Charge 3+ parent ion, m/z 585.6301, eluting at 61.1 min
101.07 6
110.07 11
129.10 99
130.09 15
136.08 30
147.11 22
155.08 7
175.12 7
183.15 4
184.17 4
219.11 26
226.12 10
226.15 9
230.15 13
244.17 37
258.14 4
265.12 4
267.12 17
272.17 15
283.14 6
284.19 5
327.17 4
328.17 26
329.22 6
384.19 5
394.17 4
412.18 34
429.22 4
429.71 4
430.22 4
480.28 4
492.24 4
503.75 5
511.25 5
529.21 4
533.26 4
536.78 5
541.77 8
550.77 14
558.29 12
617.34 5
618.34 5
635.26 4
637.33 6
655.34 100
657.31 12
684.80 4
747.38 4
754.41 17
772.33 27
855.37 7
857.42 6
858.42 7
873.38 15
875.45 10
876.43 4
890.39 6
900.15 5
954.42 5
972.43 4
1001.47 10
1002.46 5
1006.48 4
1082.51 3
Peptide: KDC(cam)GPVDTKVPGAGEPK
Chance of being right: 0.99
Runners-up: none found
Theoretical neutral mass: 1753.8669 Da
Mass error: +0.9 ppm
Bonds covered: 9 of 16
Protein match: Cathepsin F (CTSF, Q9UBX1)
Protein positions: 122-138
Order taken from the database: K1-V6, G12-A13, G14-E15
Fragment annotation: 129.10 (y1-H2O+) | 130.09 (y1-NH3+) | 147.11 (y1+) | 155.08 (internal GP) | 226.12 (b2-H2O+) | 226.15 (y2-H2O+) | 230.15 (internal TK) | 244.17 (y2+) | 283.14 (internal PGAG) | 328.17 (y7++) | 329.22 (internal TKV) | 412.18 (internal PGAGE) | 430.22 (y4+) | 492.24 (b9-H2O++) | 541.77 (b10-H2O++) | 550.77 (b10++) | 558.29 (y6+) | 637.33 (y7-H2O+) | 655.34 (y7+) | 657.31 (b6+) | 747.38 (y15-H2O++) | 754.41 (y8+) | 772.33 (b7+) | 855.37 (b8-H2O+) | 873.38 (b8+) | 1001.47 (b9+) | 1082.51 (b10-H2O+)

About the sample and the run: organism=Homo sapiens. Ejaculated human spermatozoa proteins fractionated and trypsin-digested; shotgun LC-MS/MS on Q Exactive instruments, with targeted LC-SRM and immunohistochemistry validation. Sample details: material: ejaculated spermatozoa. The protein sample was treated with trypsin for digestion. Peptides were fragmented with HCD.